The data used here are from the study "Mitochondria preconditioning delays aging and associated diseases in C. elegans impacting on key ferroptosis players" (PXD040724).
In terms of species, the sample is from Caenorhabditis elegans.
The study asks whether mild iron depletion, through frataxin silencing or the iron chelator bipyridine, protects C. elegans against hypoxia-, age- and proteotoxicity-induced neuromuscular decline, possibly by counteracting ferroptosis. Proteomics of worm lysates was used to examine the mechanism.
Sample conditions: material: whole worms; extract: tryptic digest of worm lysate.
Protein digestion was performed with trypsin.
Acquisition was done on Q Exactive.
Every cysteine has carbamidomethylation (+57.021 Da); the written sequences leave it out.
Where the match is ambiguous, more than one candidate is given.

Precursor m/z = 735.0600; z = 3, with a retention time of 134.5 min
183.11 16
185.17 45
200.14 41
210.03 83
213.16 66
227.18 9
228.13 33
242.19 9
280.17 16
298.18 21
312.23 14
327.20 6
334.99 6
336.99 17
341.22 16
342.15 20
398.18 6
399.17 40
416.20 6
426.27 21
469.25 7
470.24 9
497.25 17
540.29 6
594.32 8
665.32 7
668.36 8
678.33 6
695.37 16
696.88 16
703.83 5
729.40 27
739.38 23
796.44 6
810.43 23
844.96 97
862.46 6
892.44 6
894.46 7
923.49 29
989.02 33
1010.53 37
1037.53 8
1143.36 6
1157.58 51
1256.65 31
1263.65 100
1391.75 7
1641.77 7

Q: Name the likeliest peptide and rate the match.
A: QVMGVPSLKPENLAAQAFFR
ID confidence: very strong, 99%
Lower-ranked matches: nothing close

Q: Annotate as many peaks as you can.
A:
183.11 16 unassigned
185.17 45 unassigned
200.14 41 a2
210.03 83 unassigned
213.16 66 unassigned
227.18 9 unassigned
228.13 33 b2
242.19 9 LK internal
280.17 16 PSL-H2O internal
298.18 21 PSL internal
312.23 14 unassigned
327.20 6 unassigned
334.99 6 unassigned
336.99 17 unassigned
341.22 16 unassigned
342.15 20 b3-NH3
398.18 6 b4-H2O
399.17 40 b4-NH3
416.20 6 b4
426.27 21 PSLK internal
469.25 7 y3
470.24 9 unassigned
497.25 17 b5-H2O
540.29 6 y4
594.32 8 unassigned
665.32 7 unassigned
668.36 8 y5
678.33 6 unassigned
695.37 16 unassigned
696.88 16 unassigned
703.83 5 unassigned
729.40 27 precursor-NH3 3+
739.38 23 y6
796.44 6 y14 2+
810.43 23 y7
844.96 97 y15 2+
862.46 6 unassigned
892.44 6 unassigned
894.46 7 unassigned
923.49 29 y8
989.02 33 unassigned
1010.53 37 unassigned
1037.53 8 y9
1143.36 6 unassigned
1157.58 51 unassigned
1256.65 31 unassigned
1263.65 100 y11
1391.75 7 y12
1641.77 7 unassigned